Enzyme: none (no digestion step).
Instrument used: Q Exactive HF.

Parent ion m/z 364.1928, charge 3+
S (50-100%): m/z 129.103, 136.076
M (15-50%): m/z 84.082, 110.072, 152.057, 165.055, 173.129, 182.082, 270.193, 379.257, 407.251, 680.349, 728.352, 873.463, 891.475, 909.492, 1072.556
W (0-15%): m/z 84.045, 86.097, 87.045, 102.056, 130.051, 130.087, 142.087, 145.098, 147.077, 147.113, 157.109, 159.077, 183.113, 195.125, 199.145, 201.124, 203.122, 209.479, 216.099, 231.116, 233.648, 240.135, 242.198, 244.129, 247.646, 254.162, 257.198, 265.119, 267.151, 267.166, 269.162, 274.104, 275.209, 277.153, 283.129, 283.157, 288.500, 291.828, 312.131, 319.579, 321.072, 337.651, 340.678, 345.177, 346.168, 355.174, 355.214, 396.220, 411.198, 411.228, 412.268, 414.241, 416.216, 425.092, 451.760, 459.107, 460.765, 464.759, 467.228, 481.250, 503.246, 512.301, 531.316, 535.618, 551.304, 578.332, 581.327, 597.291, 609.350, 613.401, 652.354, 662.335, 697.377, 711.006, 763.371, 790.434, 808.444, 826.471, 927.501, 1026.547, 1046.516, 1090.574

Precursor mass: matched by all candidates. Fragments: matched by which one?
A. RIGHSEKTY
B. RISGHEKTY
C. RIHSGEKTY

C = RIHSGEKTY. In terms of matched b and y ions, the counts are 10 for A, 11 for B and 13 for C.

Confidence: 0.99
Assigned peaks: 182.082 (y1) | 283.129 (y2) | 411.228 (y3) | 597.291 (y5) | 411.198 (y7++) | 270.193 (b2) | 407.251 (b3) | 247.646 (b4++) | 551.304 (b5) | 680.349 (b6) | 340.678 (b6++) | 808.444 (b7) | 909.492 (b8) | 265.119 (y2-H2O) | 195.125 (b3-H2O++) | 267.151 (b5-H2O++) | 662.335 (b6-H2O) | 790.434 (b7-H2O) | 891.475 (b8-H2O) | 242.198 (a2) | 379.257 (a3) | 652.354 (a6) | 1090.574 (precursor) | 274.104 (int(SGE)) | 416.216 (int(GEKT)) | 84.045 (E-H2O immonium) | 84.082 (K-NH3 immonium) | 86.097 (L/I immonium) | 102.056 (E immonium) | 110.072 (H immonium) | 136.076 (Y immonium)